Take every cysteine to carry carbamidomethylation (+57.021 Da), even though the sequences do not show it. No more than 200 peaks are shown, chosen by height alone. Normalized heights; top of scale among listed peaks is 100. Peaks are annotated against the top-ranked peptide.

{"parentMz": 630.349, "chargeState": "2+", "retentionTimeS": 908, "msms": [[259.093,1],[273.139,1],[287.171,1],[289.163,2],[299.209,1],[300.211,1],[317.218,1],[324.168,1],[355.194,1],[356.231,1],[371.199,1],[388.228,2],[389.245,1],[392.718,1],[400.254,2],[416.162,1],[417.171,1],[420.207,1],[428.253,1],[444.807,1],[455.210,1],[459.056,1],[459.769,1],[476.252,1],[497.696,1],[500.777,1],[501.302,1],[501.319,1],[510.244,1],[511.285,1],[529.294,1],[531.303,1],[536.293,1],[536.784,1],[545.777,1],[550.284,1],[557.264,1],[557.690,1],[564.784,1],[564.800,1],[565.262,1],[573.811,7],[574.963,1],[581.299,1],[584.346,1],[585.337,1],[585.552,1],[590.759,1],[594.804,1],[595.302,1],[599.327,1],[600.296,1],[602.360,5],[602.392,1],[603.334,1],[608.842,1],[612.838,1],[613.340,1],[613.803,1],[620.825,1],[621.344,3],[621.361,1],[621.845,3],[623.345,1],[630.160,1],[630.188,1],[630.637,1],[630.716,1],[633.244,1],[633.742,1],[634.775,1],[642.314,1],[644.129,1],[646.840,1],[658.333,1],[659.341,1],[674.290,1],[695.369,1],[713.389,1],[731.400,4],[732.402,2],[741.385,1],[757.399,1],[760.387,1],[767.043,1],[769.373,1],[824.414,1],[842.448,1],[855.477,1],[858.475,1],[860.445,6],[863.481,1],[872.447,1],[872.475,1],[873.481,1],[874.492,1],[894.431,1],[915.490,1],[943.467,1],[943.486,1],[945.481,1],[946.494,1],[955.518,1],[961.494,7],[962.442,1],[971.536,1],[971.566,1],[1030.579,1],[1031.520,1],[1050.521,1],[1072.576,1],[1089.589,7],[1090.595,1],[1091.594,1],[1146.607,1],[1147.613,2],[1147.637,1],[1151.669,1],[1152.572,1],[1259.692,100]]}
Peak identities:
289.163 y(3) +GGR
388.228 y(4) +V
501.319 y(5) +I
602.360 y(6) +T
731.400 y(7) +E
860.445 y(8) +E
961.494 y(9) +T
1089.589 y(10) +K
1146.607 y(11) +G
573.811 y(11)++
299.209 b(3) +IGK
400.254 b(4) +T
529.294 b(5) +E
658.333 b(6) +E
872.475 b(8) +TI
971.536 b(9) +V
371.199 y(4)-NH3
584.346 y(6)-H2O
585.337 y(6)-NH3
713.389 y(7)-H2O
943.486 y(9)-H2O
536.293 y(10)-H2O++
536.784 y(10)-NH3++
564.800 y(11)-H2O++
511.285 b(5)-H2O
741.385 b(7)-H2O
501.302 a(5)
621.344 precursor-H2O++
621.845 precursor-NH3++
1259.692 precursor
287.171 internal-GKT
732.402 y(7) isotope
1090.595 y(10) isotope
1091.594 y(10) 2nd isotope
First choice: IGKTEETIVGGR, 99%
Formula: C53H94N16O19 | Explained intensity: 84% | Backbone bonds with an ion: 9 of 11 | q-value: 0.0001 | Species: Caulobacter vibrioides | Neutral mass: 1258.683 Da

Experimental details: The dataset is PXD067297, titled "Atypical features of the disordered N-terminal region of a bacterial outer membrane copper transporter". The sample is from Caulobacter vibrioides NA1000. Caulobacter vibrioides strains with mutated or truncated PcoB (outer membrane copper transporter) and PcoA were compared by proteomics of periplasmic/outer membrane fractions. The study asks how the PcoB N-terminal domain affects PcoA and PcoB abundance and stability. Recorded for this sample: strain: NA1000; medium: PYE. Proteolysis was carried out with trypsin. Instrument | timsTOF Pro.